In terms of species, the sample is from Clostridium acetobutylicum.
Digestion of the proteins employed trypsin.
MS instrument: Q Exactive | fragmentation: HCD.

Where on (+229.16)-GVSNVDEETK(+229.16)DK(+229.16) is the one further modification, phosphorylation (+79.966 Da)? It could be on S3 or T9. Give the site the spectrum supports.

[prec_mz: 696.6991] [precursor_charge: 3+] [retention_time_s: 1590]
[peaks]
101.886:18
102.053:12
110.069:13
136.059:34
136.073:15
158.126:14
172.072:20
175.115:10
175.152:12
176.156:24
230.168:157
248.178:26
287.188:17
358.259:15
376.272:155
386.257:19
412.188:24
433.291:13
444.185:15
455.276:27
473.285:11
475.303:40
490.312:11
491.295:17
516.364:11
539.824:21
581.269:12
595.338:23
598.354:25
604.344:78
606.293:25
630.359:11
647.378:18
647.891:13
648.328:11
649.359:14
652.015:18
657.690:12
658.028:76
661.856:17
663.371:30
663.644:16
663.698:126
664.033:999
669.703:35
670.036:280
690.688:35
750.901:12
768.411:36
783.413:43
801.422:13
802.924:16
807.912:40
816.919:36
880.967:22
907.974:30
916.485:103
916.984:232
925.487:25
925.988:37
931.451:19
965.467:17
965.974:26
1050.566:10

The site is S3, that is, (+229.16)-GVS(+79.97)NVDEETK(+229.16)DK(+229.16). The modification must be on S3, not on T9, to fit y4++ at 475.303, y6++ at 604.344 and y9++ at 768.411.

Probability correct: 99%
Assignments:
* 376.272 = y1
* 491.295 = y2
* 475.303 = y4++
* 539.824 = y5++
* 604.344 = y6++
* 661.856 = y7++
* 768.411 = y9++
* 287.188 = b1
* 386.257 = b2
* 473.285 = y2-H2O
* 595.338 = y6-H2O++
* 802.924 = y10-H3PO4++
* 455.276 = b3-H3PO4
* 783.413 = b6-H3PO4
* 807.912 = b11-H3PO4++
* 358.259 = a2
* 664.033 = p-H3PO4+++
* 690.688 = p-H2O+++
* 102.053 = imm(E)
* 230.168 = intact tag